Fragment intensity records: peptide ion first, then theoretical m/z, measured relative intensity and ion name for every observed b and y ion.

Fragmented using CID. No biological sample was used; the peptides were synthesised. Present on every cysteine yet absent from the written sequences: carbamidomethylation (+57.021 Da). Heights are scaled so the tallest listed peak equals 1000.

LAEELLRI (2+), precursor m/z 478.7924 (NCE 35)
mz 185.128 intensity 20 <b2>;
mz 288.203 intensity 420 <y2>;
mz 314.171 intensity 70 <b3>;
mz 322.211 intensity 20 <y5++>;
mz 401.287 intensity 1000 <y3>;
mz 413.245 intensity 350 <b7++>;
mz 422.250 intensity 160 <y7++>;
mz 443.214 intensity 60 <b4>;
mz 514.371 intensity 400 <y4>;
mz 556.298 intensity 40 <b5>;
mz 643.414 intensity 120 <y5>;
mz 669.382 intensity 70 <b6>;
mz 825.483 intensity 130 <b7>;
mz 843.493 intensity 10 <y7>

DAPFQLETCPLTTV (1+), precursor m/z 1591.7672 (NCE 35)
mz 530.318 intensity 60 <y5>;
mz 559.251 intensity 10 <b5>;
mz 672.335 intensity 60 <b6>;
mz 690.349 intensity 160 <y6>;
mz 791.397 intensity 80 <y7>;
mz 801.378 intensity 80 <b7>;
mz 902.425 intensity 130 <b8>;
mz 920.439 intensity 60 <y8>;
mz 1033.523 intensity 70 <y9>;
mz 1062.456 intensity 1000 <b9>;
mz 1159.509 intensity 30 <b10>;
mz 1161.582 intensity 60 <y10>;
mz 1272.593 intensity 380 <b11>;
mz 1373.641 intensity 560 <b12>;
mz 1405.703 intensity 470 <y12>;
mz 1474.688 intensity 390 <b13>;
mz 1476.740 intensity 60 <y13>

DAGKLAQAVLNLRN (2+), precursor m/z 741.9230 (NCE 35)
mz 289.162 intensity 80 <y2>;
mz 372.188 intensity 120 <b4>;
mz 402.246 intensity 110 <y3>;
mz 485.272 intensity 300 <b5>;
mz 499.791 intensity 70 <y9++>;
mz 516.289 intensity 330 <y4>;
mz 556.309 intensity 230 <b6>;
mz 597.846 intensity 10 <b12++>;
mz 620.380 intensity 130 <y11++>;
mz 629.373 intensity 520 <y5>;
mz 648.891 intensity 330 <y12++>;
mz 675.896 intensity 820 <b13++>;
mz 684.367 intensity 550 <b7>;
mz 728.441 intensity 340 <y6>;
mz 755.405 intensity 80 <b8>;
mz 799.478 intensity 510 <y7>;
mz 854.473 intensity 240 <b9>;
mz 927.537 intensity 590 <y8>;
mz 967.557 intensity 200 <b10>;
mz 998.574 intensity 1000 <y9>;
mz 1081.600 intensity 80 <b11>;
mz 1111.658 intensity 650 <y10>;
mz 1194.684 intensity 80 <b12>

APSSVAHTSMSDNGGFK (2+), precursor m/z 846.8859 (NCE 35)
mz 294.181 intensity 40 <y2>;
mz 343.161 intensity 40 <b4>;
mz 408.224 intensity 80 <y4>;
mz 442.230 intensity 80 <b5>;
mz 485.227 intensity 80 <b10++>;
mz 513.267 intensity 80 <b6>;
mz 522.267 intensity 560 <y5>;
mz 590.756 intensity 160 <y11++>;
mz 626.275 intensity 240 <y12++>;
mz 637.294 intensity 80 <y6>;
mz 650.326 intensity 360 <b7>;
mz 675.809 intensity 80 <y13++>;
mz 700.299 intensity 80 <b15++>;
mz 719.325 intensity 280 <y14++>;
mz 724.326 intensity 280 <y7>;
mz 751.373 intensity 280 <b8>;
mz 762.841 intensity 560 <y15++>;
mz 773.833 intensity 80 <b16++>;
mz 811.367 intensity 560 <y16++>;
mz 838.405 intensity 920 <b9>;
mz 855.367 intensity 120 <y8>;
mz 942.399 intensity 760 <y9>;
mz 969.446 intensity 160 <b10>;
mz 1043.446 intensity 960 <y10>;
mz 1056.478 intensity 40 <b11>;
mz 1171.505 intensity 560 <b12>;
mz 1180.505 intensity 920 <y11>;
mz 1251.542 intensity 1000 <y12>;
mz 1285.548 intensity 80 <b13>;
mz 1350.611 intensity 120 <y13>;
mz 1399.591 intensity 120 <b15>;
mz 1437.643 intensity 80 <y14>;
mz 1524.675 intensity 120 <y15>;
mz 1546.659 intensity 80 <b16>

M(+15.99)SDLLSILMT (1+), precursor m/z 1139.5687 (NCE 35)
mz 350.102 intensity 20 <b3>;
mz 463.186 intensity 50 <b4>;
mz 564.306 intensity 10 <y5>;
mz 576.270 intensity 130 <b5>;
mz 663.302 intensity 80 <b6>;
mz 677.390 intensity 20 <y6>;
mz 776.386 intensity 480 <b7>;
mz 790.474 intensity 20 <y7>;
mz 889.470 intensity 1000 <b8>;
mz 992.533 intensity 50 <y9>;
mz 1020.510 intensity 640 <b9>

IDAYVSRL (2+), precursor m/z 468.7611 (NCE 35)
mz 229.118 intensity 570 <b2>;
mz 288.203 intensity 80 <y2>;
mz 300.155 intensity 320 <b3>;
mz 354.706 intensity 50 <y6++>;
mz 375.235 intensity 650 <y3>;
mz 403.214 intensity 350 <b7++>;
mz 412.219 intensity 30 <y7++>;
mz 474.303 intensity 1000 <y4>;
mz 562.287 intensity 230 <b5>;
mz 637.367 intensity 470 <y5>;
mz 649.319 intensity 20 <b6>;
mz 708.404 intensity 910 <y6>;
mz 805.420 intensity 160 <b7>;
mz 823.431 intensity 150 <y7>

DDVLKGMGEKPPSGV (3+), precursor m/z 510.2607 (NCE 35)
mz 175.108 intensity 22 <y2>;
mz 231.061 intensity 135 <b2>;
mz 330.130 intensity 101 <b3>;
mz 357.195 intensity 22 <y7++>;
mz 380.189 intensity 11 <b7++>;
mz 385.706 intensity 45 <y8++>;
mz 408.700 intensity 11 <b8++>;
mz 443.214 intensity 67 <b4>;
mz 451.226 intensity 112 <y9++>;
mz 456.245 intensity 79 <y5>;
mz 473.221 intensity 157 <b9++>;
mz 479.737 intensity 34 <y10++>;
mz 537.268 intensity 34 <b10++>;
mz 543.784 intensity 101 <y11++>;
mz 571.309 intensity 34 <b5>;
mz 584.340 intensity 146 <y6>;
mz 600.326 intensity 596 <y12++>;
mz 628.330 intensity 34 <b6>;
mz 634.321 intensity 135 <b12++>;
mz 649.860 intensity 1000 <y13++>;
mz 677.837 intensity 45 <b13++>;
mz 706.348 intensity 214 <b14++>;
mz 707.374 intensity 90 <y14++>;
mz 713.383 intensity 34 <y7>;
mz 759.371 intensity 34 <b7>;
mz 770.404 intensity 45 <y8>;
mz 901.445 intensity 22 <y9>

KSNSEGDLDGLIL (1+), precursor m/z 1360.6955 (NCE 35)
mz 546.252 intensity 40 <b5>;
mz 603.273 intensity 20 <b6>;
mz 718.300 intensity 230 <b7>;
mz 831.384 intensity 100 <b8>;
mz 944.494 intensity 20 <y9>;
mz 946.411 intensity 700 <b9>;
mz 1003.433 intensity 40 <b10>;
mz 1031.526 intensity 10 <y10>;
mz 1116.517 intensity 490 <b11>;
mz 1145.568 intensity 10 <y11>;
mz 1229.601 intensity 1000 <b12>;
mz 1232.600 intensity 30 <y12>

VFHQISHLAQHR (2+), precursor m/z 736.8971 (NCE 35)
mz 312.178 intensity 70 <y2>;
mz 384.203 intensity 150 <b3>;
mz 440.236 intensity 100 <y3>;
mz 511.274 intensity 270 <y4>;
mz 512.262 intensity 280 <b4>;
mz 545.299 intensity 60 <y9++>;
mz 581.312 intensity 10 <b10++>;
mz 613.829 intensity 1000 <y10++>;
mz 624.358 intensity 190 <y5>;
mz 625.346 intensity 290 <b5>;
mz 649.841 intensity 20 <b11++>;
mz 687.363 intensity 190 <y11++>;
mz 712.378 intensity 110 <b6>;
mz 761.417 intensity 240 <y6>;
mz 848.449 intensity 610 <y7>;
mz 849.437 intensity 340 <b7>;
mz 961.533 intensity 360 <y8>;
mz 962.521 intensity 410 <b8>;
mz 1033.558 intensity 100 <b9>;
mz 1089.591 intensity 260 <y9>;
mz 1161.616 intensity 100 <b10>;
mz 1226.650 intensity 30 <y10>;
mz 1298.675 intensity 110 <b11>

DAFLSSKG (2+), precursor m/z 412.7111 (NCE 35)
mz 187.071 intensity 380 <b2>;
mz 204.134 intensity 20 <y2>;
mz 291.166 intensity 150 <y3>;
mz 319.679 intensity 340 <y6++>;
mz 334.140 intensity 730 <b3>;
mz 355.198 intensity 40 <y7++>;
mz 375.195 intensity 800 <b7++>;
mz 378.198 intensity 830 <y4>;
mz 447.224 intensity 480 <b4>;
mz 491.282 intensity 1000 <y5>;
mz 534.256 intensity 140 <b5>;
mz 621.288 intensity 30 <b6>;
mz 638.351 intensity 870 <y6>;
mz 749.383 intensity 100 <b7>

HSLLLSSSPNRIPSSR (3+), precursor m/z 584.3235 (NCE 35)
mz 225.098 intensity 115 <b2>;
mz 338.182 intensity 38 <b3>;
mz 446.236 intensity 51 <y4>;
mz 451.266 intensity 51 <b4>;
mz 463.762 intensity 26 <y8++>;
mz 507.278 intensity 26 <y9++>;
mz 550.794 intensity 64 <y10++>;
mz 559.320 intensity 26 <y5>;
mz 564.350 intensity 51 <b5>;
mz 594.310 intensity 115 <y11++>;
mz 650.852 intensity 205 <y12++>;
mz 651.382 intensity 192 <b6>;
mz 653.367 intensity 26 <b12++>;
mz 707.394 intensity 449 <y13++>;
mz 763.936 intensity 949 <y14++>;
mz 788.926 intensity 26 <b15++>;
mz 807.452 intensity 1000 <y15++>